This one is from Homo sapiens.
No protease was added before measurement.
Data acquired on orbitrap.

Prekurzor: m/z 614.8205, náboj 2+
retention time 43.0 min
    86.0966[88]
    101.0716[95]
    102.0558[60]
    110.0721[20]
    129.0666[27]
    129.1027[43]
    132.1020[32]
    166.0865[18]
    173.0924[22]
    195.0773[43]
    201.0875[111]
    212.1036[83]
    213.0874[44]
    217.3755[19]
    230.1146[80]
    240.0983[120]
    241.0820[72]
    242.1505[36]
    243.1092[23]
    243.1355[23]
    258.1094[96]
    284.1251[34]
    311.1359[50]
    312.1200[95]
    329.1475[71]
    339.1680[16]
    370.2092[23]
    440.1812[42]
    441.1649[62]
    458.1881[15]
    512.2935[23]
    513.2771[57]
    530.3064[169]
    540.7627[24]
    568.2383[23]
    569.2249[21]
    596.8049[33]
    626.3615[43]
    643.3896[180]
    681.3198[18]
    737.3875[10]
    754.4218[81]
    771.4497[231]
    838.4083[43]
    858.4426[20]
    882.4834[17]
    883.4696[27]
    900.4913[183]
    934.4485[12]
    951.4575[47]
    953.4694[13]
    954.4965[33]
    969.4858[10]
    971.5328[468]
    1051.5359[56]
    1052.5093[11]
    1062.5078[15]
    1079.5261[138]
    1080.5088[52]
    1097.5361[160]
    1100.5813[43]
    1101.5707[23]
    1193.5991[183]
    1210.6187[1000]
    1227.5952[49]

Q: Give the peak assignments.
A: [(86.0966, "immonium L/I"), (101.0716, "a1"), (102.0558, "immonium E"), (132.1020, "y1"), (173.0924, "int. EA-CO"), (201.0875, "int. EA"), (230.1146, "a2"), (240.0983, "b2-H2O"), (241.0820, "b2-NH3"), (242.1505, "y2-H2O"), (243.1092, "int. NQ"), (243.1355, "y2-NH3"), (258.1094, "b2"), (311.1359, "b3-H2O"), (312.1200, "b3-NH3"), (329.1475, "b3"), (440.1812, "b4-H2O"), (441.1649, "b4-NH3"), (458.1881, "b4"), (512.2935, "y4-H2O"), (513.2771, "y4-NH3"), (530.3064, "y4"), (540.7627, "b9-NH3^2+"), (568.2383, "b5-H2O"), (569.2249, "b5-NH3"), (626.3615, "y5-NH3"), (643.3896, "y5"), (681.3198, "b6-H2O"), (754.4218, "y6-NH3"), (771.4497, "y6"), (838.4083, "b7-NH3"), (882.4834, "y7-H2O"), (883.4696, "y7-NH3"), (900.4913, "y7"), (951.4575, "b8-H2O"), (954.4965, "y8-NH3"), (969.4858, "b8"), (971.5328, "y8"), (1079.5261, "b9-H2O"), (1080.5088, "b9-NH3"), (1097.5361, "b9"), (1100.5813, "y9")]

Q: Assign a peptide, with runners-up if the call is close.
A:
1. QEAEQLRNQI - 0.99

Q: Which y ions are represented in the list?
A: y1, y4, y5, y6, y7, y8 and y9.

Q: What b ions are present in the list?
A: b2, b3, b4, b8 and b9.

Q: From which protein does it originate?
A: Guanine nucleotide-binding protein G(I)/G(S)/G(T) subunit beta-2 (GNB2, P62879), residues 9 to 18; the same sequence is also encoded elsewhere (other genes: 1).